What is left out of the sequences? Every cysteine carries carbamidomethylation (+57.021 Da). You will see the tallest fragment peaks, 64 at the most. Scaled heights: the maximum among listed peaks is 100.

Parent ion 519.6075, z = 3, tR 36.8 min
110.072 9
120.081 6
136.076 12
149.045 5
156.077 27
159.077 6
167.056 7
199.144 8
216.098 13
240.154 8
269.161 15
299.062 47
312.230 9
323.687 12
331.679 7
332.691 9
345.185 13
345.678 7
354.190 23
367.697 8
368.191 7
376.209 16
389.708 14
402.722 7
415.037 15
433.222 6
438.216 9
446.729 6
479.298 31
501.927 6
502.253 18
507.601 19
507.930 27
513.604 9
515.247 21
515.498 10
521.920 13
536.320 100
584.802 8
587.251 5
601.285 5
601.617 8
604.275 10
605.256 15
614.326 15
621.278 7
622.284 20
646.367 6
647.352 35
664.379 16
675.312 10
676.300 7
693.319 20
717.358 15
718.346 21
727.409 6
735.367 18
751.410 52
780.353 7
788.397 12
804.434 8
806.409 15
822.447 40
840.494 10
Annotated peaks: 156.077 (y1 +H), 269.161 (y2 +L), 479.298 (y4 +PL), 240.154 (y4++), 536.320 (y5 +G), 664.379 (y6 +Q), 332.691 (y6++), 751.410 (y7 +S), 376.209 (y7++), 822.447 (y8 +A), 622.284 (b5), 735.367 (b6 +I), 368.191 (b6++), 806.409 (b7 +A), 647.352 (y6-NH3), 367.697 (y7-NH3++), 804.434 (y8-H2O), 402.722 (y8-H2O++), 584.802 (y11-NH3++), 120.081 (b2-H2O++), 604.275 (b5-H2O), 605.256 (b5-NH3), 717.358 (b6-H2O), 718.346 (b6-NH3), 788.397 (b7-H2O), 438.216 (b8-H2O++), 513.604 (parent-H2O+++), 159.077 (int(AS)), 216.098 (int(SQ)), 110.072 (immonium H), 136.076 (immonium Y)
Best match: QKDSYIASQGPLLH
Assignment confidence: 99%
Modifications: none | Intensity explained: 59% | Cleavages seen: 8 of 13 | Neutral mass: 1555.801 Da

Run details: The sample is from Homo sapiens. Frag. method: HCD.